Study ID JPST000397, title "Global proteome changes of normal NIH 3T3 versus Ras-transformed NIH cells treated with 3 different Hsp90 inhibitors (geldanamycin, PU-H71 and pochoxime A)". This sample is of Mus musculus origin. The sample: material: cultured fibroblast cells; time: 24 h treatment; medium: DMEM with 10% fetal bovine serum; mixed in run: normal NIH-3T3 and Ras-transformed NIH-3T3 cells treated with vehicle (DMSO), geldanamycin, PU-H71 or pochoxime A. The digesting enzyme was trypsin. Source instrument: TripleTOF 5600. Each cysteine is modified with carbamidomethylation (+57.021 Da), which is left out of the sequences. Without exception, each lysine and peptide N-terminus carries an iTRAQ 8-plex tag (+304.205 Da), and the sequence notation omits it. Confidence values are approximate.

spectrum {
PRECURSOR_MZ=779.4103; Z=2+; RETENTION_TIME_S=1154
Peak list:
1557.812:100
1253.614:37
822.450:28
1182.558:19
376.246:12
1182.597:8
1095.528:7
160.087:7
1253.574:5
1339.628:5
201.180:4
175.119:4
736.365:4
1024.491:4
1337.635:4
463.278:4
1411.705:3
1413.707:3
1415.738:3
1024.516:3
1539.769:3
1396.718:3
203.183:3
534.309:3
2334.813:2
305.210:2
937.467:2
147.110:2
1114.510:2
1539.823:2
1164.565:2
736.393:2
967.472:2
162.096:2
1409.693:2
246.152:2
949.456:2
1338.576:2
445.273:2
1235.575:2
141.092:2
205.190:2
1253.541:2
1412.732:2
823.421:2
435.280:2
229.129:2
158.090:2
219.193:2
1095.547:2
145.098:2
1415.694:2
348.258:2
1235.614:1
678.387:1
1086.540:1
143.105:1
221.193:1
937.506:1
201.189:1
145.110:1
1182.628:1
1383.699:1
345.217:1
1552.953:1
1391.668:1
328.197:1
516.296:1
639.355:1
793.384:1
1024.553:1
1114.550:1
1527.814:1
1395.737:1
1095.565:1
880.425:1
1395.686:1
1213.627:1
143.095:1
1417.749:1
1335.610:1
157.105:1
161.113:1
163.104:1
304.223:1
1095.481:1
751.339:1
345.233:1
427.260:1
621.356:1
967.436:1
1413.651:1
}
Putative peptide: ASASDGSSFVVAR
P(correct): 0.99
Alternatives: none
Modifications: only the fixed ones | Elemental formula: C59[13C]7H108N19[15N]O23 | Calculated monoisotopic mass: 1556.8101 Da | Error: -2.6 ppm | Intensity explained: 56% | Bonds covered: 12 of 12 | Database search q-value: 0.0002 | Species: Mus musculus | Neutral mass: 1556.806 Da
Peak labels: 157.105 [y1-H2O]; 158.090 [y1-NH3]; 175.119 [y1]; 229.129 [y2-NH3]; 246.152 [y2]; 305.210 [whole tag]; 328.197 [y3-NH3]; 345.217 [y3]; 348.258 [a1]; 376.246 [b1]; 427.260 [y4-NH3]; 435.280 [a2]; 445.273 [b2-H2O]; 463.278 [b2]; 516.296 [b3-H2O]; 534.309 [b3]; 621.356 [b4]; 678.387 [y6]; 736.365 [b5]; 793.384 [b6]; 822.450 [y8]; 880.425 [b7]; 937.467 [y9]; 949.456 [b8-H2O]; 967.472 [b8]; 1024.516 [y10]; 1095.547 [y11]; 1114.550 [b9]; 1164.565 [y12-H2O]; 1182.558 [y12]; 1383.699 [b12]; 1557.812 [precursor]